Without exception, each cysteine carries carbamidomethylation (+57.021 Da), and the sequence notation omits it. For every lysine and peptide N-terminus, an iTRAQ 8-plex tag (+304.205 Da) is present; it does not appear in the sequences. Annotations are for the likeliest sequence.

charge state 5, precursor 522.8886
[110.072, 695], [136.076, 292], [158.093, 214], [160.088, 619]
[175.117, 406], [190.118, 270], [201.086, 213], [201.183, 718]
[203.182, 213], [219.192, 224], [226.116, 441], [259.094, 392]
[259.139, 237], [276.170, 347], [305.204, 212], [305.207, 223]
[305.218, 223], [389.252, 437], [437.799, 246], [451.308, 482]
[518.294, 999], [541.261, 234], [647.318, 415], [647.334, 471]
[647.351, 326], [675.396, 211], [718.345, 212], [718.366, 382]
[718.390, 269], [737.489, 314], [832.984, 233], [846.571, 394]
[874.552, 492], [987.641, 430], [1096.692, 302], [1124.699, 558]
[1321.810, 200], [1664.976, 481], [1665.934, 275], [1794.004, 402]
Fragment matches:
175.117: y1
276.170: y2
389.252: y3
518.294: y4
647.334: y5
718.366: y6
737.489: b1
874.552: b2
437.799: b2++
987.641: b3
1124.699: b4
675.396: b6++
1664.976: b9
832.984: b9++
1794.004: b10
158.093: y1-NH3
259.139: y2-NH3
846.571: a2
201.086: internal AE
226.116: internal PQ
259.094: internal EE
541.261: internal PQLSD
110.072: Imm-H
305.207: whole tag
Top candidate: KHIHPQLSDEVAEELTR
Conf.: 99%
Alternative assignments: none
Modified residues: only the fixed ones; Formula: C100[13C]14H188N32[15N]2O35; Bond coverage: 13 of 16; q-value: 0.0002

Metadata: Organism of origin: Arachis hypogaea. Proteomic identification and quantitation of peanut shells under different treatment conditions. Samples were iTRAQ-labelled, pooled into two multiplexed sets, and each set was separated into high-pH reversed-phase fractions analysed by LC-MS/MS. Experimental condition: run type: fraction series; material: shell; extract: high-pH reversed-phase peptide fraction; itraq channels: mixed treatment conditions. The digestion used trypsin. Instrument | TripleTOF 5600.